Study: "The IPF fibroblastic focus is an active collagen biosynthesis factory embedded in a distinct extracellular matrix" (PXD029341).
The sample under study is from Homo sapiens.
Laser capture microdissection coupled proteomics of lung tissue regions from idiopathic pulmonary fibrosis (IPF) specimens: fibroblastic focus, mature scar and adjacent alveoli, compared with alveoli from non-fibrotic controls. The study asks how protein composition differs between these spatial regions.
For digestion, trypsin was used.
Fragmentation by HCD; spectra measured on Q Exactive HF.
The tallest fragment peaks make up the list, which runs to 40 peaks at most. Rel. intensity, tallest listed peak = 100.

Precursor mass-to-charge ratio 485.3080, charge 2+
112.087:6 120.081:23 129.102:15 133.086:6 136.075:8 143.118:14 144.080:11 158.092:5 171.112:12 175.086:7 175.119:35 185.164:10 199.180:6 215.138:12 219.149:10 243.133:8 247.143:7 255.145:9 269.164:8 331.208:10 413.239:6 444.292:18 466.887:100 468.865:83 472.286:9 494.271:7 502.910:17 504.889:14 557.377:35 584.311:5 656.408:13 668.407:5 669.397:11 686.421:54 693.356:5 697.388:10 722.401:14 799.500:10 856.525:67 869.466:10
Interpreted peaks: y_1 175.119, y_2 331.208, y_3 444.292, y_4 557.377, y_5 686.421, y_6 799.500, y_7 856.525, b_2 171.112, b_4 413.239, y_1-NH3 158.092, y_5-H2O 668.407, y_5-NH3 669.397, a_2 143.118, imm. R-NH3 112.087
Call: IGIEIIK[+27.9949]R
Estimated probability: 0.90
Competing matches: none
Elemental formula: C44H80N12O12
Cleavages seen: 7 of 7
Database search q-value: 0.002